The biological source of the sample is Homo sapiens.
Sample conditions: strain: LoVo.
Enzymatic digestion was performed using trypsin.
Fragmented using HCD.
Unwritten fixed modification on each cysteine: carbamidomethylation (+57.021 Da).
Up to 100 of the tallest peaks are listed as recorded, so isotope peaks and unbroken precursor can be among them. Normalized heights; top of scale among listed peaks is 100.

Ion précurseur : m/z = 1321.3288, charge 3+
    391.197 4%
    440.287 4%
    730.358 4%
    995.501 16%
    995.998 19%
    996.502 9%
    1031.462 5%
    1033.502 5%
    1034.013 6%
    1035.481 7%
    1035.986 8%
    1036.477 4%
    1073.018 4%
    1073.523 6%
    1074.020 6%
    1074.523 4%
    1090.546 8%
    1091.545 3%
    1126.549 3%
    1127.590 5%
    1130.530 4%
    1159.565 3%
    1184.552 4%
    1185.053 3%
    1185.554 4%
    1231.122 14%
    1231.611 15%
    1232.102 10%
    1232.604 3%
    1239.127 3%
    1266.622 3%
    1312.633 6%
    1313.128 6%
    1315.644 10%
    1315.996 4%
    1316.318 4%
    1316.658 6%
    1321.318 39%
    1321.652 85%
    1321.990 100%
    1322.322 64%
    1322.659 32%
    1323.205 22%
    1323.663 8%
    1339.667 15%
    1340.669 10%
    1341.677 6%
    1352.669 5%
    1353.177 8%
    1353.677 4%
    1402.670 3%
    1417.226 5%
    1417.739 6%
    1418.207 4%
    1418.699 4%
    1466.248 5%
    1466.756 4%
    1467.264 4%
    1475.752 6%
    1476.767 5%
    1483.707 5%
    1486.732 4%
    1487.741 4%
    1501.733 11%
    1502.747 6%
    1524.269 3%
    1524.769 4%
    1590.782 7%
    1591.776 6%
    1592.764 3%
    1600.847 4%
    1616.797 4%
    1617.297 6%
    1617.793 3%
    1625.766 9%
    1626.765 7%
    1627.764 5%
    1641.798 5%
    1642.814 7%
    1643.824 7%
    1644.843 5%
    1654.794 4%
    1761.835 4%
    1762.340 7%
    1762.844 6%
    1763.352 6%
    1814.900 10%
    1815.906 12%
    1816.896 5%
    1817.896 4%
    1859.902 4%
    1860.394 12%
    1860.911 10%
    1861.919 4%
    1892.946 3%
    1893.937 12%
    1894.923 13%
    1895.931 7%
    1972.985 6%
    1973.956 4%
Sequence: SVVSDLEADDVKGSVPLSSSPPATHFPDETEITNPVPK (prob. 0.99)
Cleavages seen: 14 of 37
Protein match: DNA topoisomerase 2-alpha (TOP2A, P11388)
Protein's organism: Homo sapiens
Order not fixed by the main ion series: S1-E7, A8-D10, P16-S20, P22-H25, P27-D28, E29-N34, P35-V36, P37-K38
Peak identities:
440.287 y4+
730.358 b7+
995.501 y18++
995.998 y18++ 13C
996.502 y18++ 13C2
1031.462 b10+
1127.590 y10+
1130.530 b11+
1231.122 y23++
1315.644 b13+
1316.658 b13+ 13C
1321.318 p+++
1321.652 p+++ 13C
1321.990 p+++ 13C2
1322.322 p+++ 13C3
1339.667 y12+
1340.669 y12+ 13C
1341.677 y12+ 13C2
1352.669 y26++
1353.177 y26++ 13C
1353.677 y26++ 13C2
1402.670 b14+
1418.207 b28++
1418.699 b28++ 13C
1466.248 y28++
1466.756 y28++ 13C
1467.264 y28++ 13C2
1483.707 b15-H2O+
1486.732 y13+
1487.741 y13+ 13C
1501.733 b15+
1502.747 b15+ 13C
1616.797 y31++
1617.297 y31++ 13C
1617.793 y31++ 13C2
1761.835 b34++
1762.340 b34++ 13C
1762.844 b34++ 13C2
1763.352 b34++ 13C3
1859.902 b36++
1860.394 b36++ 13C
1860.911 b36++ 13C2
1892.946 y17+
1972.985 b20+